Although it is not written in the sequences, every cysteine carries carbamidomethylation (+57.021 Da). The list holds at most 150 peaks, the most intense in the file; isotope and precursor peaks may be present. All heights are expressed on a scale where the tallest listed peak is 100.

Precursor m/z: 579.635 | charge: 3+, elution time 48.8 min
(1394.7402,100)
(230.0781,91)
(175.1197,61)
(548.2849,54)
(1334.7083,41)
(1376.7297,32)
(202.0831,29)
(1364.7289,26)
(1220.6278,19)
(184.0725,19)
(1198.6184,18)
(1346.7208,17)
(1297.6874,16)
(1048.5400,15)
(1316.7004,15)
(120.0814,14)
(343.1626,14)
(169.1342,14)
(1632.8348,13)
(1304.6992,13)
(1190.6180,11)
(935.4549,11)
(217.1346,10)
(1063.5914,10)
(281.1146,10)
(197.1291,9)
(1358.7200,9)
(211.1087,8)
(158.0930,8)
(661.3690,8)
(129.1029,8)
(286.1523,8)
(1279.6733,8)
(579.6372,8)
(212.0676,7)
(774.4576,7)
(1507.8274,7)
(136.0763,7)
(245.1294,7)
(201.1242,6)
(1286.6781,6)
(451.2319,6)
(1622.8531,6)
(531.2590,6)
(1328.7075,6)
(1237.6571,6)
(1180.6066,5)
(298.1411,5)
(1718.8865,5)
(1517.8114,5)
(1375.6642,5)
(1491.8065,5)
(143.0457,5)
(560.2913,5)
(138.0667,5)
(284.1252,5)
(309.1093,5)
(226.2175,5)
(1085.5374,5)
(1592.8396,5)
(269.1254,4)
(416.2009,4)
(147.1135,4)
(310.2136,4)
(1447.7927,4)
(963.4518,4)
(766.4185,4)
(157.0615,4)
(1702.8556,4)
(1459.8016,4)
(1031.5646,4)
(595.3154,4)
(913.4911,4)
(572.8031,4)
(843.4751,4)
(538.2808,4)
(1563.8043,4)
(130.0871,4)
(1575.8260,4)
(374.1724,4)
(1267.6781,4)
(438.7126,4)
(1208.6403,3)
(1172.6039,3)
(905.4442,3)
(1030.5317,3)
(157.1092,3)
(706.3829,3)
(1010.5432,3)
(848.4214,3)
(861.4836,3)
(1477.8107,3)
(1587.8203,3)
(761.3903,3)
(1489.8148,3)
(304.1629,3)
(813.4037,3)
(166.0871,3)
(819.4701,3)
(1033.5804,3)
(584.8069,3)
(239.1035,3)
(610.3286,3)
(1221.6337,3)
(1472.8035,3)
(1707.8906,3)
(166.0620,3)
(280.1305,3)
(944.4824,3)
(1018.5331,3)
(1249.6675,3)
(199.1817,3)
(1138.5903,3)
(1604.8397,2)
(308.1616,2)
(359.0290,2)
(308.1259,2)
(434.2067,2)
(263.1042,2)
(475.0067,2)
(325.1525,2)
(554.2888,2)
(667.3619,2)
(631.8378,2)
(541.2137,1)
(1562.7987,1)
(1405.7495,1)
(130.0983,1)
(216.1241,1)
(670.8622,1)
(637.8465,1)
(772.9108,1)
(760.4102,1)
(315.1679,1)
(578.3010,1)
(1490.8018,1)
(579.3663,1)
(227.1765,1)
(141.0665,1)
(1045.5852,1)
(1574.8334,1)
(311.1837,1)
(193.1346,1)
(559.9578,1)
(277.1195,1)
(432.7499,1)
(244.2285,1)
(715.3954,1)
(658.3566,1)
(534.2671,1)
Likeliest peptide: unassigned

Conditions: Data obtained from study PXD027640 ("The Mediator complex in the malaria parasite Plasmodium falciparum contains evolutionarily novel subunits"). Sample species: Plasmodium falciparum 3D7. Digestion was done with trypsin. The data come from Q Exactive.